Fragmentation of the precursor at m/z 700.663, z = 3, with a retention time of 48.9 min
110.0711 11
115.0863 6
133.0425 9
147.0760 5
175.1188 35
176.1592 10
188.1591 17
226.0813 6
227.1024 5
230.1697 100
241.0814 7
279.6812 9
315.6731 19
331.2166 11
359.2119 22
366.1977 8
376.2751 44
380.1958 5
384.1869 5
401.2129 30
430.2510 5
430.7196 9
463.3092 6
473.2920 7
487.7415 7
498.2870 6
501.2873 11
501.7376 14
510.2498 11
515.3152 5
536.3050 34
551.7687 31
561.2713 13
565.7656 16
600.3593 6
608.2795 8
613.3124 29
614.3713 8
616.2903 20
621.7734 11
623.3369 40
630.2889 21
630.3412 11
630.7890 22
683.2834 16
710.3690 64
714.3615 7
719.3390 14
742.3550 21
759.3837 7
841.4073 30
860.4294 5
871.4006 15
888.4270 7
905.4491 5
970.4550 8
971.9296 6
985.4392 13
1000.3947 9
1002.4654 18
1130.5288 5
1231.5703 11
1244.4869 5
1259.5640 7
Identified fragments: {"y1": 376.28, "y2": 536.31, "y3": 623.34, "y4": 710.37, "y5": 841.41, "y6": 970.46, "b1": 359.21, "b2": 515.32, "b3": 630.34, "b3^2": 315.67, "b4": 759.38, "b4^2": 380.20, "b5": 888.43, "b6": 1002.47, "b6^2": 501.74, "b7": 1130.53, "b7^2": 565.77, "b8": 1259.56, "b8^2": 630.29, "b2-NH3": 498.29, "b3-NH3": 613.31, "b4-NH3": 742.36, "b6-NH3": 985.44, "b8-NH3^2": 621.77, "a1": 331.22, "a5": 860.43, "a8": 1231.57, "immonium C(cam)": 133.04, "tag ion": 230.17, "b8^2 13C": 630.79}
Proposed peptide: [+229.1629]-ERDEENQEMSSC[+57.0215]K[+229.1629]
Confidence: 99%
Modifications: a TMT 6/10/11-plex tag on the N-terminus, carbamidomethylation on C12 and a TMT 6/10/11-plex tag on K13
Calculated mass: 2098.9665 Da
Explained intensity: 62%
Bond coverage: 12 of 12
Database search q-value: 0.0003
Protein: Nibrin (NBN, O60934)
Location: 467-479
Order not fixed by the main ion series: none

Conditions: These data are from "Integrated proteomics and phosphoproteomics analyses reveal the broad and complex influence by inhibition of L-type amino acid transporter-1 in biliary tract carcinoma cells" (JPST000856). Species of origin: Homo sapiens. Sample conditions: strain: KKU-100; material: biliary tract cancer cells; extract: whole proteome. Proteins were proteolysed with trypsin. Spectra from Q Exactive.